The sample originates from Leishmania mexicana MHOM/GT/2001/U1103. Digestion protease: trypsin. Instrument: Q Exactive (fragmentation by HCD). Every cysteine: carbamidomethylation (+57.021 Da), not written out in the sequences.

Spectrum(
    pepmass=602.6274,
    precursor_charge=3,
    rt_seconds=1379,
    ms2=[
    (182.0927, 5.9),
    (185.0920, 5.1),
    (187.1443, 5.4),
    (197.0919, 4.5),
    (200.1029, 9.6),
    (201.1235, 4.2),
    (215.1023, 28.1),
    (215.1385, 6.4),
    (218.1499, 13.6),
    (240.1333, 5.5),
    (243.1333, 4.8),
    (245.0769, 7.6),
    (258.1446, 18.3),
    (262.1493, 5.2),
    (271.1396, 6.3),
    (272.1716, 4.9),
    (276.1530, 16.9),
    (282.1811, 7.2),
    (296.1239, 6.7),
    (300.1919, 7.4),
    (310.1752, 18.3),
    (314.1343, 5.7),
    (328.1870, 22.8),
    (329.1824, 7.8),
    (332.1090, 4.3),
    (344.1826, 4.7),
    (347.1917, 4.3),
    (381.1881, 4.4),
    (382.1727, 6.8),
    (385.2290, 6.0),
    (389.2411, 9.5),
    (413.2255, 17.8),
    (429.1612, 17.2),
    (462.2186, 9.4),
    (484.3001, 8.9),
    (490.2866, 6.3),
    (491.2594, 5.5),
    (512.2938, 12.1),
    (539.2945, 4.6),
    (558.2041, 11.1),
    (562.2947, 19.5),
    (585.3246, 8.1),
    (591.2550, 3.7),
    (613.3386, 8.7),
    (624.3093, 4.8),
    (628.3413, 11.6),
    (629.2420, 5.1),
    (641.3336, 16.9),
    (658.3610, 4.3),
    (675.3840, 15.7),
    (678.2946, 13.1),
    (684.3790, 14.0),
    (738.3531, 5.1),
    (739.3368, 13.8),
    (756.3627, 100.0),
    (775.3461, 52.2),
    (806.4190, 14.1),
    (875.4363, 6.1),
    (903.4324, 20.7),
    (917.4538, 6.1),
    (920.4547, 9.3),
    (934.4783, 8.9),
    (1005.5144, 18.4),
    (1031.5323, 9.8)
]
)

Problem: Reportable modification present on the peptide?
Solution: No, none.

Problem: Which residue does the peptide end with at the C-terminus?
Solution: Lysine [K].

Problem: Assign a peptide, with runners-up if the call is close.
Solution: RANAVEDFKPSEDEAK
Confidence: 0.99

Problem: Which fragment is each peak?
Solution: 756.3627 = b(7) | 775.3461 = y(7) | 903.4324 = b(8) | 413.2255 = b(4) | 429.1612 = int PSED | 641.3336 = b(6) | 739.3368 = b(7)-NH3 | 218.1499 = y(2) | 678.2946 = y(6) | 512.2938 = b(5) | 558.2041 = int PSEDE | 1031.5323 = b(9) | 462.2186 = y(4) | 484.3001 = a(5) | 613.3386 = a(6) | 329.1824 = y(3)-H2O | 245.0769 = int ED | 296.1239 = int PSE-H2O | 875.4363 = a(8) | 385.2290 = a(4) | 314.1343 = int PSE | 738.3531 = b(7)-H2O | 629.2420 = int PSEDEA | 185.0920 = int PS | 624.3093 = b(6)-NH3 | 347.1917 = y(3) | 332.1090 = int SED | 201.1235 = y(2)-NH3